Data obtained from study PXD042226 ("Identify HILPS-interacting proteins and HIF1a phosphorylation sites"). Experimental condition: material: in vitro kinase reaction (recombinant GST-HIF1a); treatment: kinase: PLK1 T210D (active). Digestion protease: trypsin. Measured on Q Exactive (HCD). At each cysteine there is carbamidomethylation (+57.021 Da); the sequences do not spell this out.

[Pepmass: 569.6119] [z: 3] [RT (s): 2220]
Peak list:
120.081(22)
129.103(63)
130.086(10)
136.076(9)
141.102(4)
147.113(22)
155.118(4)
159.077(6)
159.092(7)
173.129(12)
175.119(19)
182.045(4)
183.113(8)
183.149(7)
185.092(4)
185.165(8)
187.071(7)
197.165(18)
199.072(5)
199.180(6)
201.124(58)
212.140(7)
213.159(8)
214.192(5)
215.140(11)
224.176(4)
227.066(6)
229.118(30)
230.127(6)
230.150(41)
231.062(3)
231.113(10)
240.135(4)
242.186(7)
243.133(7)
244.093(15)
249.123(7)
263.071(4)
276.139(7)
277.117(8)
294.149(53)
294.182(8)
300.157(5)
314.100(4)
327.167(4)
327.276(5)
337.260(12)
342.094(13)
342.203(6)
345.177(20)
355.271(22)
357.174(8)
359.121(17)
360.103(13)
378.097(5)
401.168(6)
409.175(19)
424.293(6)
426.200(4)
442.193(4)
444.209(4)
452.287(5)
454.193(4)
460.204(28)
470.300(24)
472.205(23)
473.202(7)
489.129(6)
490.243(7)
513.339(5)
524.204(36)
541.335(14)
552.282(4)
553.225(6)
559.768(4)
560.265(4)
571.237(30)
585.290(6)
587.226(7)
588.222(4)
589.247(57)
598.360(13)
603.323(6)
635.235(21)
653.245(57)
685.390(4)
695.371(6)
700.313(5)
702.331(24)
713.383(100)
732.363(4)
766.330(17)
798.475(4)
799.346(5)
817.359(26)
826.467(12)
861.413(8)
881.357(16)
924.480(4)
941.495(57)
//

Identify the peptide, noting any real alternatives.
1. KLLDAGDLDIEDDM(+15.99)K: 99%

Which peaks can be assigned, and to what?
y1-H2O = 129.103; y1-NH3 = 130.086; y1 = 147.113; a2 = 214.192; b2-H2O = 224.176; y2-CH4SO = 230.150; b2 = 242.186; internal DAG = 244.093; y2-H2O = 276.139; y2 = 294.149; internal LDA = 300.157; a3 = 327.276; b3-H2O = 337.260; internal EDD-H2O = 342.094; internal LLD = 342.203; y3-CH4SO = 345.177; b3 = 355.271; internal LDAG = 357.174; internal DAGD = 359.121; internal EDD = 360.103; internal DDM(+15.99) = 378.097; internal GDLD = 401.168; y3 = 409.175; b4-H2O = 452.287; y4-CH4SO = 460.204; b4 = 470.300; a5 = 513.339; y4 = 524.204; b5 = 541.335; y5-CH4SO = 589.247; b6 = 598.360; y5-H2O = 635.235; y5 = 653.245; a7 = 685.390; b7-H2O = 695.371; y6-CH4SO = 702.331; b7 = 713.383; y6 = 766.330; a8 = 798.475; y7-CH4SO = 817.359; b8 = 826.467; y7 = 881.357; b9 = 941.495

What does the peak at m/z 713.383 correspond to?
Assignment for m/z 713.383: b7, i.e. the first 7 residues (KLLDAGD), charge 1+.